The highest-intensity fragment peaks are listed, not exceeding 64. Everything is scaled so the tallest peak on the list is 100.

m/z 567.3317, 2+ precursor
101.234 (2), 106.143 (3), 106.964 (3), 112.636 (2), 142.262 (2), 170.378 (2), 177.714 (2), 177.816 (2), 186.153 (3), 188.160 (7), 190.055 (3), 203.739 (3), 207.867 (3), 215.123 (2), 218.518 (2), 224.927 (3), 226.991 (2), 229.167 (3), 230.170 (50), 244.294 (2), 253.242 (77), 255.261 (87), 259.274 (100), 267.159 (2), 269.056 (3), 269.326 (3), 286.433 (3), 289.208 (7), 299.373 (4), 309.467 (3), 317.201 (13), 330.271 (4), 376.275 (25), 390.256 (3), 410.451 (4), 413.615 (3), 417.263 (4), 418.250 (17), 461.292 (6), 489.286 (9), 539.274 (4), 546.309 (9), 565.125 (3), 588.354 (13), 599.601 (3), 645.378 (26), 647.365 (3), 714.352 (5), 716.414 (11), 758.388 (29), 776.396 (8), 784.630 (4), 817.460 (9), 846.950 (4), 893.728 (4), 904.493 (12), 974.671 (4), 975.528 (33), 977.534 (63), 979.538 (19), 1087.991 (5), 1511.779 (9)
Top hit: (tmt)-STAGPDK(tmt)
Estimated probability: 95%
Alternatives: nothing close
Modified residues: a TMT 6/10/11-plex tag on the N-terminus and a TMT 6/10/11-plex tag on K7; Molecular formula: C43[13C]8H86N10[15N]2O16; Mass error: -0.5 ppm; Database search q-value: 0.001; Protein's organism: Mytilus galloprovincialis; Order taken from the database: P5-D6
Labelled peaks:
tag ion: 230.170
a1: 289.208
b1: 317.201
y1: 376.275
a2: 390.256
b2: 418.250
a3: 461.292
b3: 489.286
b4: 546.309
y3: 588.354
y4: 645.378
y5: 716.414
b6: 758.388
y6: 817.460

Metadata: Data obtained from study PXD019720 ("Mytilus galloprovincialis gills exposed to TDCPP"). Material from Mytilus galloprovincialis was analysed. Sample details: run type: fraction series; material: gills; mixed conditions: control, solvent control (acetone) and TDCPP 10 µg/L at 7 and 28 days; extract: high pH reversed-phase peptide fraction; fraction: fraction 3. The peptides result from digestion with trypsin. Acquisition instrument: LTQ Orbitrap Elite.